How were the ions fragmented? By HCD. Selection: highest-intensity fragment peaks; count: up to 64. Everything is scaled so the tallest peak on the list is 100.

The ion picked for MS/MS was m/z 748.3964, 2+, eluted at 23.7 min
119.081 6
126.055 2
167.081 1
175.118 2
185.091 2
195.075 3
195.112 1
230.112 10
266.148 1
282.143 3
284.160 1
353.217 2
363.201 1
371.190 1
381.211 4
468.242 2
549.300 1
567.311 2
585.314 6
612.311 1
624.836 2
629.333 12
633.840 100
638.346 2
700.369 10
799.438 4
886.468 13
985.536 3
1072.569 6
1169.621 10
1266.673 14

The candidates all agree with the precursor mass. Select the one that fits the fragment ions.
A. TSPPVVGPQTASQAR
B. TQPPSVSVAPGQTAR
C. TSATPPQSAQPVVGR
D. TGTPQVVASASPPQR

B.

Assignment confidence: 99%
Assignments: 175.118 [y_1]; 629.333 [y_6]; 700.369 [y_7]; 799.438 [y_8]; 886.468 [y_9]; 985.536 [y_10]; 1072.569 [y_11]; 1169.621 [y_12]; 585.314 [y_12²⁺]; 1266.673 [y_13]; 633.840 [y_13²⁺]; 230.112 [b_2]; 612.311 [y_6-NH3]; 624.836 [y_13-H2O²⁺]; 167.081 [PS-H2O internal]; 185.091 [PS internal]; 195.112 [PP internal]; 266.148 [PSV-H2O internal]; 282.143 [PPS internal]; 284.160 [PSV internal]; 371.190 [PSVS internal]; 381.211 [PPSV internal]; 468.242 [PPSVS internal]; 567.311 [PPSVSV internal]